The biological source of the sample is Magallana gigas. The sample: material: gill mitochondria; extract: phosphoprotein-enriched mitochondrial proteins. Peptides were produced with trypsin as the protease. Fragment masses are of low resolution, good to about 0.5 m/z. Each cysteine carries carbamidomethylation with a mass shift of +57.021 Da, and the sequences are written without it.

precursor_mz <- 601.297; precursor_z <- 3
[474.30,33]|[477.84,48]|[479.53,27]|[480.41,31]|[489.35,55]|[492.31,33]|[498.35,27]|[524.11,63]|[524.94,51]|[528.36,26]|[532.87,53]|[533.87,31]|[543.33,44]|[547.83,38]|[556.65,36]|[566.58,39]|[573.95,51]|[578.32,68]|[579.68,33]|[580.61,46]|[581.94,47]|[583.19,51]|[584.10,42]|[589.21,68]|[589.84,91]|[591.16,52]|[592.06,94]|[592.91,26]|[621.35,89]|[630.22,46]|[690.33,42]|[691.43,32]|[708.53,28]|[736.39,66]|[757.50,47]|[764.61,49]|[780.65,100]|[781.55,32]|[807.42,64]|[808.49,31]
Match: KIDSVFGTM(+15.99)ADFDALR (secure, 99%)
Matched intensity: 27%
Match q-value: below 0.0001
Organism: Magallana gigas
Observed mass: 1800.869 Da
Identified fragments: y(4)+ = 474.30, y(8)++ = 477.84, b(9)++ = 498.35, y(9)++ = 528.36, b(5)+ = 543.33, y(5)+ = 621.35, y(11)++ = 630.22, b(6)+ = 690.33, y(6)+ = 736.39, y(7)+ = 807.42, y(7)+ 13C = 808.49